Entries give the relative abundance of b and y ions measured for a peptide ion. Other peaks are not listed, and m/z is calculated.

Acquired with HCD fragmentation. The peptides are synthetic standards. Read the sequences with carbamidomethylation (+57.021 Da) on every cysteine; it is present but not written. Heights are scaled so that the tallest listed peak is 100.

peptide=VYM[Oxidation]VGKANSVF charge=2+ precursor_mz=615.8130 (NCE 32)
```text
166.086; 100.0 <y1>
263.139; 73.7 <b2>
265.155; 25.0 <y2>
383.202; 3.3 <b7(2+)>
410.174; 100.0 <b3>
440.223; 14.0 <b8(2+)>
466.230; 6.2 <y4>
483.739; 12.5 <b9(2+)>
484.747; 3.5 <y9(2+)>
509.243; 14.5 <b4>
533.273; 7.0 <b10(2+)>
537.267; 3.4 <y5>
566.264; 12.9 <b5>
566.279; 12.9 <y10(2+)>
665.362; 10.8 <y6>
694.359; 5.9 <b6>
722.383; 76.2 <y7>
765.396; 10.0 <b7>
821.452; 66.4 <y8>
879.439; 12.1 <b8>
966.471; 44.2 <b9>
968.487; 51.9 <y9>
1065.540; 3.2 <b10>
1131.550; 5.6 <y10>
```

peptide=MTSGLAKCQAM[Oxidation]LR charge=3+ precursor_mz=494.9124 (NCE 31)
```text
175.119; 12.0 <y1>
233.095; 22.1 <b2>
288.203; 3.1 <y2>
377.149; 0.8 <b4>
397.686; 2.7 <y6(2+)>
435.238; 4.6 <y3>
461.733; 16.9 <y7(2+)>
497.252; 32.7 <y8(2+)>
506.276; 9.6 <y4>
553.794; 10.0 <y9(2+)>
582.305; 30.7 <y10(2+)>
625.821; 100.0 <y11(2+)>
634.334; 11.5 <y5>
676.345; 61.9 <y12(2+)>
689.365; 0.8 <b7>
794.365; 30.8 <y6>
922.460; 10.4 <y7>
993.497; 7.9 <y8>
```

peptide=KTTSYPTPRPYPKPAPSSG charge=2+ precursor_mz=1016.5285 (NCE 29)
```text
230.150; 7.0 <b2>
250.103; 5.4 <y3>
331.198; 4.0 <b3>
347.156; 100.0 <y4>
418.230; 3.3 <b4>
515.246; 67.1 <y6>
581.293; 51.8 <b5>
643.341; 2.5 <y7>
726.386; 9.1 <y14(2+)>
740.394; 13.2 <y8>
759.409; 12.6 <b13(2+)>
779.393; 15.8 <b7>
807.917; 18.8 <y15(2+)>
807.936; 18.8 <b14(2+)>
843.454; 71.9 <b15(2+)>
851.433; 11.5 <y16(2+)>
891.981; 8.0 <b16(2+)>
901.957; 34.3 <y17(2+)>
935.497; 9.3 <b17(2+)>
952.481; 36.2 <y18(2+)>
979.013; 13.6 <b18(2+)>
1000.510; 5.8 <y10>
1032.547; 9.5 <b9>
1253.664; 19.8 <y12>
1292.663; 9.3 <b11>
1354.711; 4.3 <y13>
1389.716; 3.4 <b12>
1451.764; 58.3 <y14>
1517.811; 17.7 <b13>
```

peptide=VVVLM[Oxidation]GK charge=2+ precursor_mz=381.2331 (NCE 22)
```text
199.144; 35.8 <b2>
204.134; 1.1 <y2>
282.165; 3.5 <y5(2+)>
298.213; 1.9 <b3>
331.699; 2.7 <y6(2+)>
351.170; 5.4 <y3>
411.297; 0.3 <b4>
464.254; 14.0 <y4>
563.322; 100.0 <y5>
662.391; 17.0 <y6>
```

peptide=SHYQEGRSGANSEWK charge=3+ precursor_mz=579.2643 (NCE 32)
```text
147.113; 13.4 <y1>
225.098; 76.4 <b2>
333.192; 31.2 <y2>
388.162; 15.3 <b3>
429.696; 1.2 <b7(2+)>
516.220; 3.0 <b4>
537.242; 1.9 <b10(2+)>
546.265; 12.1 <y10(2+)>
549.267; 1.5 <y4>
594.263; 6.3 <b11(2+)>
610.786; 5.8 <y11(2+)>
637.779; 8.3 <b12(2+)>
645.263; 4.5 <b5>
663.310; 0.5 <y5>
674.816; 22.1 <y12(2+)>
702.300; 23.2 <b13(2+)>
734.347; 0.6 <y6>
756.347; 100.0 <y13(2+)>
791.368; 1.5 <y7>
795.340; 1.8 <b14(2+)>
824.877; 1.2 <y14(2+)>
858.385; 0.7 <b7>
878.400; 2.1 <y8>
945.417; 0.6 <b8>
1220.565; 1.4 <y11>
1403.594; 1.7 <b13>
```

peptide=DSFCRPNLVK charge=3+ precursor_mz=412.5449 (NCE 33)
```text
147.113; 100.0 <y1>
203.066; 18.3 <b2>
246.181; 15.3 <y2>
363.735; 10.9 <y6(2+)>
382.163; 2.4 <b6(2+)>
443.750; 45.6 <y7(2+)>
517.284; 35.7 <y8(2+)>
560.800; 9.8 <y9(2+)>
570.361; 10.3 <y5>
886.493; 6.2 <y7>
```

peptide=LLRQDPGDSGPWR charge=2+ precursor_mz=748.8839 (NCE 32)
```text
175.119; 9.3 <y1>
227.175; 2.5 <b2>
383.277; 8.8 <b3>
515.273; 2.9 <y4>
602.305; 58.3 <y5>
626.362; 100.0 <b5>
871.406; 98.6 <y8>
895.463; 41.3 <b8>
982.495; 3.3 <b9>
1039.517; 6.7 <b10>
1114.491; 4.4 <y10>
1322.649; 3.3 <b12>
```

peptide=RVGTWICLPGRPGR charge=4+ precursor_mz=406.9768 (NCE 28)
```text
175.119; 4.2 <y1>
256.177; 1.3 <b2>
271.662; 1.2 <y5(2+)>
300.666; 3.2 <b5(2+)>
304.833; 1.2 <y8(3+)>
313.198; 2.3 <b3>
320.188; 36.5 <y6(2+)>
329.193; 4.8 <y3>
376.730; 16.0 <y7(2+)>
414.246; 16.5 <b4>
456.745; 100.0 <y8(2+)>
457.243; 47.7 <y12(3+)>
484.263; 2.1 <b13(3+)>
485.294; 1.4 <y4>
513.287; 41.9 <y9(2+)>
542.316; 1.4 <y5>
600.325; 40.1 <b5>
606.327; 3.4 <y10(2+)>
639.369; 9.2 <y6>
713.409; 4.4 <b6>
```